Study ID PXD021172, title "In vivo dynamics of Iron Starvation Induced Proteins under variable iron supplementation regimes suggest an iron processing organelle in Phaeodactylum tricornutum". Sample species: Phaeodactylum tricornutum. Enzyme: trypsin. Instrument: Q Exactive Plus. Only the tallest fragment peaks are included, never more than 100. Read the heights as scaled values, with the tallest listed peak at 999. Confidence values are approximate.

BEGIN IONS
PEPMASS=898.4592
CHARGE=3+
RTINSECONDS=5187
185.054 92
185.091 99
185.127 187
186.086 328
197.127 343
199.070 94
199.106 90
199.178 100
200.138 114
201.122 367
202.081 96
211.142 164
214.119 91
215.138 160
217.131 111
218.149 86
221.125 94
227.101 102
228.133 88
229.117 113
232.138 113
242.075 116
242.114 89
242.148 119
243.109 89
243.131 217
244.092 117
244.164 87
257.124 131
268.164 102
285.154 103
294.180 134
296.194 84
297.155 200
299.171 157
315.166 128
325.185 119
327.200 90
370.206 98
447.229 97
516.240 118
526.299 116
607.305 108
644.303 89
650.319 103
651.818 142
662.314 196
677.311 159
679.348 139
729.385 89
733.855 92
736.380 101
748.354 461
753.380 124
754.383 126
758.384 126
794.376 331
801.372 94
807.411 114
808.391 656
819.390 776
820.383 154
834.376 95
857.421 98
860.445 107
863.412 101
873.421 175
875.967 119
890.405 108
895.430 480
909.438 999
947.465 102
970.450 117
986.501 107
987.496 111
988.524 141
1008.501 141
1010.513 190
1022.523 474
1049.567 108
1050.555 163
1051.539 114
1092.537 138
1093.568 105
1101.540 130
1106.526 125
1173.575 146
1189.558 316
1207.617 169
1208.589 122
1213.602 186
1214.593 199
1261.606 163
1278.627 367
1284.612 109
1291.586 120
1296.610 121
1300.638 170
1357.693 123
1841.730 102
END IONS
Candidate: LSNPSYGDLNQLIANAITGTTC(cam)SLR(me) (highly likely, 85%)
Chemical formula: C114H189N33O40S
Monoisotopic mass: 2692.3490 Da
Bond coverage: 13 of 24
Precursor neutral mass: 2692.356 Da
Matched peaks: 201.122 [b2] | 257.124 [int. ANA] | 297.155 [b3-H2O] | 299.171 [int. IAN] | 315.166 [b3] | 370.206 [int. IANA] | 644.303 [b6-H2O] | 650.319 [y5] | 662.314 [b6] | 808.391 [y7] | 834.376 [b8] | 909.438 [y8] | 947.465 [b9] | 1022.523 [y9] | 1093.568 [y10] | 1189.558 [b11] | 1207.617 [y11] | 1261.606 [y12-NH3] | 1278.627 [y12] | 1284.612 [b12-H2O]